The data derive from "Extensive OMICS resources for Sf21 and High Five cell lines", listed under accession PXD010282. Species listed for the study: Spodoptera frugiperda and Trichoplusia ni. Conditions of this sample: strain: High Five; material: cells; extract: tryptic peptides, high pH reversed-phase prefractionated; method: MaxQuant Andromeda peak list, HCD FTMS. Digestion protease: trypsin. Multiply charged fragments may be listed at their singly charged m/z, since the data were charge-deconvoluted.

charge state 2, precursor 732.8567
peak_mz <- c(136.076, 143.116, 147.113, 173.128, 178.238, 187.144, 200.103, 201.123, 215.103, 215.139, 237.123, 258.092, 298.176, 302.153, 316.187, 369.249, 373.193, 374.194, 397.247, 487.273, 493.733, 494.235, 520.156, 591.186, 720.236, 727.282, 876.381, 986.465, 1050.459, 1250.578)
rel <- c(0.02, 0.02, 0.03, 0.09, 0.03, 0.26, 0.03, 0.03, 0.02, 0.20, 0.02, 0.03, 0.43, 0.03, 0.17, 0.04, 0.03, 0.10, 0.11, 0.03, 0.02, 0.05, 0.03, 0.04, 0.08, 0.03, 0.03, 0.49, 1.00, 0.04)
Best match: TLTVPC(+57.02)M(+15.99)DAEALK (fairly confident)
Molecular formula: C61H105N15O22S2 | Explained intensity: 86% | Bonds covered: 4 of 12 | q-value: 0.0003 | Source protein: Large ribosomal subunit protein uL1 (LOC113492909, A0A7E5VDT0) | Location: 79-91 | Protein's organism: Trichoplusia ni | Order not shown by the fragments: T1-L2, P5-L12
Fragment matches:
147.113 y1
173.128 internal TV-CO
187.144 a2
201.123 internal TV
215.139 b2
258.092 internal PC(+57.02)
298.176 b3-H2O
316.187 b3
397.247 b4-H2O
520.156 internal PC(+57.02)M(+15.99)D
591.186 internal PC(+57.02)M(+15.99)DA
720.236 internal PC(+57.02)M(+15.99)DAE
986.465 y9-CH4SO
1050.459 y9
1250.578 y11